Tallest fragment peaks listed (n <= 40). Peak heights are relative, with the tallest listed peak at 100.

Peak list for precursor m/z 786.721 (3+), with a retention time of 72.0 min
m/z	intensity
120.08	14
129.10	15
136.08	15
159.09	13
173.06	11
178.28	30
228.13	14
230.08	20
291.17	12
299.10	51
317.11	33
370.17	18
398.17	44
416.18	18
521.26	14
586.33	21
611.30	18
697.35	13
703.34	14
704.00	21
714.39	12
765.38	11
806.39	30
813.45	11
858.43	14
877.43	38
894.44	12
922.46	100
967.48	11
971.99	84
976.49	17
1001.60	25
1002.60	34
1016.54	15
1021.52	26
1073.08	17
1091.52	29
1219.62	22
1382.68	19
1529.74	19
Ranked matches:
1) DGGSVVGASVFYKDVAGLDTEGSK [99%]
PTMs: none | Elemental formula: C102H160N26O38 | Theoretical neutral mass: 2357.1387 Da | Bond coverage: 14 of 23 | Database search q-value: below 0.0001 | From protein: C-Jun-amino-terminal kinase-interacting protein 4 (SPAG9, O60271) | Position in protein: 702-725 | Organism: Homo sapiens | Observed mass: 2357.141 Da | Stretches of unproven order: D1-G2, G7-A8, S9-V10, F11-Y12, G17-D19, T20-E21, G22-K24
Labelled peaks: y3 at 291.17, y5 at 521.26, y8 at 806.39, y9 at 877.43, y10 at 976.49, y11 at 1091.52, y12 at 1219.62, y14 at 1529.74, y14(2+) at 765.38, y16(2+) at 858.43, y18(2+) at 922.46, y19(2+) at 971.99, y20(2+) at 1021.52, b2 at 173.06, b3 at 230.08, b4 at 317.11, b5 at 416.18, y1-H2O at 129.10, b4-H2O at 299.10, b5-H2O at 398.17, internal VGA at 228.13, imm(F) at 120.08, imm(Y) at 136.08

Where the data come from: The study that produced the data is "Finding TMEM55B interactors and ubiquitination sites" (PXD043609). Biological source: Homo sapiens. Sample details: strain: U2OS; material: cells; genotype: overexpression of TMEM55B-GFP; extract: GFP immunoprecipitation, gel bands. Digestion enzyme: trypsin. Mass spectrometer Orbitrap Fusion Lumos, fragmentation HCD.